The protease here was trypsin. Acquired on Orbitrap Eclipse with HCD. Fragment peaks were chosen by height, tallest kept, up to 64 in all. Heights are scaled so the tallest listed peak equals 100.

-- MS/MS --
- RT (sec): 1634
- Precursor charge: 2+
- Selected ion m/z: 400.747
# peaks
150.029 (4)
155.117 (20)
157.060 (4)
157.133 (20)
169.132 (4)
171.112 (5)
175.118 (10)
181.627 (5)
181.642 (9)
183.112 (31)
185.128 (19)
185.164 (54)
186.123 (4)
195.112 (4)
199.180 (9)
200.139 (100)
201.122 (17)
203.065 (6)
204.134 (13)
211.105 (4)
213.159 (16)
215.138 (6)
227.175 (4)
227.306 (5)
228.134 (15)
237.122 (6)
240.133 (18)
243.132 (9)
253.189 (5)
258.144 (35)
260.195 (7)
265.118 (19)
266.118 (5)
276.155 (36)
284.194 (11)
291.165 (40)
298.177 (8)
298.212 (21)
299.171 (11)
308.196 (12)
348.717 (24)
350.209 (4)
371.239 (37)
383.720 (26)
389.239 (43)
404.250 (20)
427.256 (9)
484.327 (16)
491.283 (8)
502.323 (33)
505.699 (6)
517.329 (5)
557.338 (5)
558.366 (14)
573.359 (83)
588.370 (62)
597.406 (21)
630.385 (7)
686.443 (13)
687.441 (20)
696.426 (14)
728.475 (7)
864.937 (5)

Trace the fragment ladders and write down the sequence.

The uncharged mass of the precursor at m/z 400.747 (2+) is 799.479 Da.

y-ion series, C-terminus onward, starting at 19.018 (water plus a proton):
y2 276.155: +257.137 = maybe E + K, or R + T; order not shown
y3 389.239: +113.084 = L/I
y4 502.323: +113.084 = L/I
y5 573.359: +71.036 = A
y6 686.443: +113.084 = L/I
Remaining mass between the last y ion and MH+: 114.04 = N

b ions, from the N-terminus, starting at a proton (1.007):
b2 228.134: +227.127 = maybe A + R, or L/I + N, or Q + V; order not shown
b3 299.171: +71.037 = A

Combined: NLALL<257.137>. These steps give only the mass of each gap. L is written for L/I.

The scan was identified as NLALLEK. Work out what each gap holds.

The gap of 257.137 is EK, calculated 257.138.
The peptide's calculated mass is 799.480 Da.

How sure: fairly confident, 95%
Fragment ions: 200.139 a2 | 573.359 y5 | 389.239 y3 | 276.155 y2 | 258.144 y2-H2O | 502.323 y4 | 298.212 LAL internal | 228.134 b2 | 686.443 y6 | 299.171 b3 | 427.256 ALLE internal | 211.105 b2-NH3
Probable co-eluting peptide: LVALISGK [z=2] - 204.134 y2 | 213.159 b2 | 284.194 b3 | 291.165 y3 | 404.250 y4 | 588.370 y6 | 687.441 y7